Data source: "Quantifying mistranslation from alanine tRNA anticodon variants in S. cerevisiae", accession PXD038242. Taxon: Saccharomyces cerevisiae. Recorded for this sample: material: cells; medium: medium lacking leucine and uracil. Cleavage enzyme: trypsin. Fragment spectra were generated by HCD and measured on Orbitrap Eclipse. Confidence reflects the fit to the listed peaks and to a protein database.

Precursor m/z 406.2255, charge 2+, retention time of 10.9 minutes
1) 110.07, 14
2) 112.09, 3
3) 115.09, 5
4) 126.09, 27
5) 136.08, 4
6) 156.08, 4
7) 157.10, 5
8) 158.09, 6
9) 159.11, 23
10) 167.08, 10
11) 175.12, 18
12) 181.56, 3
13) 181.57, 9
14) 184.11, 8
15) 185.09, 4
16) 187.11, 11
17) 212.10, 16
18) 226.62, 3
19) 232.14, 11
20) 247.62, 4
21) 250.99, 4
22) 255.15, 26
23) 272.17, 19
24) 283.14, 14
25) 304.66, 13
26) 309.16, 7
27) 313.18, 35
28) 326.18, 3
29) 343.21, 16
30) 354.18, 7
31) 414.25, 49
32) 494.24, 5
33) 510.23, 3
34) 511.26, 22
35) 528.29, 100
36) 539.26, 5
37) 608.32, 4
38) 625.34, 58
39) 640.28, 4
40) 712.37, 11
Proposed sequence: VSPNAAPR, 0.99
Molecular formula: C34H58N12O11
Calculated monoisotopic mass: 810.4348 Da
Matched intensity: 81%
Cleavages seen: 7 of 7
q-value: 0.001
From protein: Nucleoporin NUP60 (NUP60, P39705)
Residues: 311-318
Organism: Saccharomyces cerevisiae
Assignments: 112.09 -> imm R-NH3, 157.10 -> internal SP-CO, 158.09 -> y_1-NH3, 159.11 -> a_2, 167.08 -> internal SP-H2O, 175.12 -> y_1, 184.11 -> internal PN-CO, 185.09 -> internal SP, 187.11 -> b_2, 212.10 -> internal PN, 255.15 -> y_2-NH3, 272.17 -> y_2, 283.14 -> internal PNA, 304.66 -> y_6-NH3++, 313.18 -> y_6++, 326.18 -> y_3-NH3, 343.21 -> y_3, 354.18 -> internal PNAA, 414.25 -> y_4, 511.26 -> y_5-NH3, 528.29 -> y_5, 608.32 -> y_6-NH3, 625.34 -> y_6, 712.37 -> y_7